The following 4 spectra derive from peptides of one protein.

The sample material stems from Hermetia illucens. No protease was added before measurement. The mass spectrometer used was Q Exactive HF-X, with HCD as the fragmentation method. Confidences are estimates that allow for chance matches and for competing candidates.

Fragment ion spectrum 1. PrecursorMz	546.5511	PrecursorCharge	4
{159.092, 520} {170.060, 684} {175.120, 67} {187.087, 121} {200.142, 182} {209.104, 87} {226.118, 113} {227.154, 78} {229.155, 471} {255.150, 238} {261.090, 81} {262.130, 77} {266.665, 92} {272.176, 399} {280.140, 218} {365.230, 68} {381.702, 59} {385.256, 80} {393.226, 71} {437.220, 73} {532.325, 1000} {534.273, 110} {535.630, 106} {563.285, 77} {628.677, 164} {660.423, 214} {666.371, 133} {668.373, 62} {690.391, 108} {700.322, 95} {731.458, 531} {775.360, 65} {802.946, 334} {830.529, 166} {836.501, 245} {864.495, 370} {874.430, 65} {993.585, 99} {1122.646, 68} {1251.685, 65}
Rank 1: WIAAHPQKEEYVAKPLRF
Conf.: near certain
Also possible: none
Annotated peaks: imm. W 159.092, int(AK) 200.142, int(AH) 209.104, int(PQ) 226.118, y4^2+ 266.665, a2 272.176, int(AAH) 280.140, int(IAAH) 393.226, y4 532.325, y13^3+ 535.630, y16^3+ 628.677, y5 660.423, y17^3+ 666.371, y11^2+ 690.391, y6 731.458, int(PQKEEY) 775.360, y13^2+ 802.946, y7 830.529, y8 993.585, y9 1122.646, y10 1251.685

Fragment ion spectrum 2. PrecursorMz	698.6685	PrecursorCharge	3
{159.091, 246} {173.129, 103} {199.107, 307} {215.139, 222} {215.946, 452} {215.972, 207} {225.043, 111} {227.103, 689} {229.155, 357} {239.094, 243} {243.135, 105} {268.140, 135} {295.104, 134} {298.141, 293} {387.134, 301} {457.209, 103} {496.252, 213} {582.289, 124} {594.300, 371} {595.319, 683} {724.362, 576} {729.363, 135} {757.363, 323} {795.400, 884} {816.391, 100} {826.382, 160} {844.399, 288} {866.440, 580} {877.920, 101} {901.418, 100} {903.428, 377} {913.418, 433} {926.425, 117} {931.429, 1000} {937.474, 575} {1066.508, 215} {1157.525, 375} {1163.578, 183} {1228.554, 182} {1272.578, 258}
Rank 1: [Gln->pyro-Glu]-QRPTQYSSPEAAAEVRSFS
Conf.: near certain
Also possible: none
Annotated peaks: int(PT) 199.107, int(PE) 227.103, b2 268.140, int(PEA) 298.141, b8-H2O^2+ 457.209, y4 496.252, y11^2+ 582.289, b5 594.300, y5 595.319, y6 724.362, b6 757.363, y7 795.400, b7-H2O 826.382, b7 844.399, y8 866.440, b16^2+ 877.920, a8 903.428, b8-H2O 913.418, b8 931.429, y9 937.474, y10 1066.508, b10 1157.525, y11 1163.578, b11 1228.554

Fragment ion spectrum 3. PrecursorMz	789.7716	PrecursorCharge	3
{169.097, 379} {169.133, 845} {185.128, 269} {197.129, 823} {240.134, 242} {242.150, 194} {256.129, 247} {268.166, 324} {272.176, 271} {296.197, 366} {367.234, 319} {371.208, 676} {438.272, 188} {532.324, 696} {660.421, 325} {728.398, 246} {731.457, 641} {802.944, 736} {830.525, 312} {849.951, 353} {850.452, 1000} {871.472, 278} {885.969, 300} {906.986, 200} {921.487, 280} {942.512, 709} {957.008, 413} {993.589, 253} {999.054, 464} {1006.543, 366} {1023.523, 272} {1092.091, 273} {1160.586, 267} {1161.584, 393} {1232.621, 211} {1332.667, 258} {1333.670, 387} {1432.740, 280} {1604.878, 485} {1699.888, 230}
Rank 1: LAWIAAHPQKEEYVAKPLRF
Conf.: near certain
Also possible: none
Annotated peaks: b2 185.128, b3 371.208, y4 532.324, y5 660.421, y18^3+ 728.398, y6 731.457, y13^2+ 802.944, y7 830.525, y14^2+ 871.472, y15^2+ 906.986, y16^2+ 942.512, y8 993.589, y17^2+ 999.054, y18^2+ 1092.091, y13 1604.878

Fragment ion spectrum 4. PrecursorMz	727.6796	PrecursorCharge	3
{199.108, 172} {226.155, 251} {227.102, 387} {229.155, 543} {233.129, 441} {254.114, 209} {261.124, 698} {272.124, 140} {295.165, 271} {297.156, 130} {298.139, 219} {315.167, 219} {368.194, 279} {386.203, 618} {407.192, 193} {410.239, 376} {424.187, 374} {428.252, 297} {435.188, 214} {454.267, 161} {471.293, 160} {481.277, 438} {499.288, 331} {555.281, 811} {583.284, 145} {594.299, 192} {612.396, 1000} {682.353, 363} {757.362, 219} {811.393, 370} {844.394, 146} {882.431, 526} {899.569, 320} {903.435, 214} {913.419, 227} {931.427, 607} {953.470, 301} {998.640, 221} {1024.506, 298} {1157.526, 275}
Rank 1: [Gln->pyro-Glu]-QRPTQYSSPEAAAEVRSFSS
Conf.: near certain
Also possible: none
Annotated peaks: int(SSP-H2O) 254.114, int(SSP) 272.124, int(PEA) 298.139, int(YSSP) 435.188, y5 583.284, b5 594.299, y6 682.353, b6 757.362, y7 811.393, b7 844.394, y8 882.431, a8 903.435, b8-H2O 913.419, b8 931.427, y9 953.470, y10 1024.506, b10 1157.526

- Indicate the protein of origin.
  Pupal cuticle protein Edg-78E (HERILL_LOCUS13156, A0A7R8V1D0).

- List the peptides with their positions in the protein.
  QRPTQYSSPEAAAEVRSFS (17-35), QRPTQYSSPEAAAEVRSFSS (17-36), LAWIAAHPQKEEYVAKPLRF (112-131), WIAAHPQKEEYVAKPLRF (114-131).

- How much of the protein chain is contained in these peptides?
  31%, that is 40 of 131 residues.